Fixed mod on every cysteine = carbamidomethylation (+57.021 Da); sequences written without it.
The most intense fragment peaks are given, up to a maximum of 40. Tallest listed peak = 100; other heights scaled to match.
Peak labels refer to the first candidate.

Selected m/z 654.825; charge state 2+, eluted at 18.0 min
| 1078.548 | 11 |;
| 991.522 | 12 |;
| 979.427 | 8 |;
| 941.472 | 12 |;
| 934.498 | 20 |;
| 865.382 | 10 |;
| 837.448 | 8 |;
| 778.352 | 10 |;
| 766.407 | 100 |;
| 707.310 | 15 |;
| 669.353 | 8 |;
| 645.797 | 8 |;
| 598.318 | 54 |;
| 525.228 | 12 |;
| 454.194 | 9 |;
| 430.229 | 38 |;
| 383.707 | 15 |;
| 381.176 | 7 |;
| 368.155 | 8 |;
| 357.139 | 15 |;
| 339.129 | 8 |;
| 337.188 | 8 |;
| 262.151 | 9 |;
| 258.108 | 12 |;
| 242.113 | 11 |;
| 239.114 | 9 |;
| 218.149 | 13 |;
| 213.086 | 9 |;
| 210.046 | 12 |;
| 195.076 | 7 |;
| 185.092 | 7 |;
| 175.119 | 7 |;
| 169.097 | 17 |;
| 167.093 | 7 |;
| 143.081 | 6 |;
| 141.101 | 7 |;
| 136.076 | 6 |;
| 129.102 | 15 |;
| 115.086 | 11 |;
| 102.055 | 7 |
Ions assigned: y2 +AK (218.15), y4 +PD (430.23), y6 +PA (598.32), y7 +A (669.35), y8 +P (766.41), y8 2+ (383.71), y9 +A (837.45), y10 +P (934.50), y11 +G (991.52), y12 +S (1078.55), y1-H2O (129.10), b2-H2O (213.09), b4-H2O (357.14), b5-H2O (454.19), b6-H2O (525.23), a1 (102.06), internal-PA-CO (141.10), internal-PA (169.10), internal-SGP (242.11), internal-PAPA (337.19), internal-PAPD (381.18)
Shortlist: {"ETSGPAPAPAPDAK": 0.99}
PTMs: none | Calculated mass: 1307.6357 Da | Matched intensity: 70% | From protein: ubiquitinyl hydrolase 1 (TGGT1_213870, S7UPJ5) | Location: 95-108 | Protein's organism: Toxoplasma gondii | Observed mass: 1307.635 Da | Stretches of unproven order: E1-T2, P9-A10, P11-D12, A13-K14

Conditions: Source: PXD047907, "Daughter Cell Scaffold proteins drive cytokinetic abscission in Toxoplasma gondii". This sample is of Toxoplasma gondii GT1 origin. The study characterises Daughter Cell Scaffold proteins (DCS1, DCS2, PP2A-B2/DCS3) needed for cytokinetic abscission in Toxoplasma gondii tachyzoites. HA-tagged auxin-degradable strains and the parental Tir1 strain were used in anti-HA co-immunoprecipitations, with input and bound fractions analysed by mass spectrometry to find interacting partners. Sample details: material: tachyzoites. Protein cleavage by trypsin. The data come from Q Exactive.